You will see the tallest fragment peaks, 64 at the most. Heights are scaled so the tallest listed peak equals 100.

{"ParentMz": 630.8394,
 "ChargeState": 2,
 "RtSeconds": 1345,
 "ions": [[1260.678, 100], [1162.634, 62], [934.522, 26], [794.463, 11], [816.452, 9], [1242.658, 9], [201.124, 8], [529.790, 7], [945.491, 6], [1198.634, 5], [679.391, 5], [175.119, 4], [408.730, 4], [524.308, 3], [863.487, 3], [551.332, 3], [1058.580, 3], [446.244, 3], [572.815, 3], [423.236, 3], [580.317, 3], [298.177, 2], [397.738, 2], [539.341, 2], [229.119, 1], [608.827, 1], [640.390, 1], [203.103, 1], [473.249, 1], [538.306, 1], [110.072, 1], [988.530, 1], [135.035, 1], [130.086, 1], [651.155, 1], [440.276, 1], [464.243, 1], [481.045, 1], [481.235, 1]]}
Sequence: TTLEHQKTFR
Certainty: 99%
Modifications: none
Elemental formula: C55H89N17O17
Explained intensity: 51%
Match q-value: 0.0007
From protein: Eukaryotic translation initiation factor 3 subunit I (EIF3I, Q13347)
Protein positions: 218-227
Species: Homo sapiens
Measured neutral mass: 1259.664 Da
Residues the ladder does not order: T8-F9
Peak annotations: y1 175.119, y3 423.236, y4 551.332, y5 679.391, y6 816.452, y6++ 408.730, y7 945.491, y7++ 473.249, y8 1058.580, y8++ 529.790, y9++ 580.317, b2 203.103, y7-H2O++ 464.243, b3-H2O 298.177, prec 1260.678, imm H 110.072

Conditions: Sampled organism(s): Homo sapiens. Experimental condition: material: primary tumor tissue (colon); clinical group: colorectal adenocarcinoma; extract: HLA class I peptides (W6/32 immunoprecipitation). No protease was added before measurement. What were the spectra measured on? Orbitrap Ascend.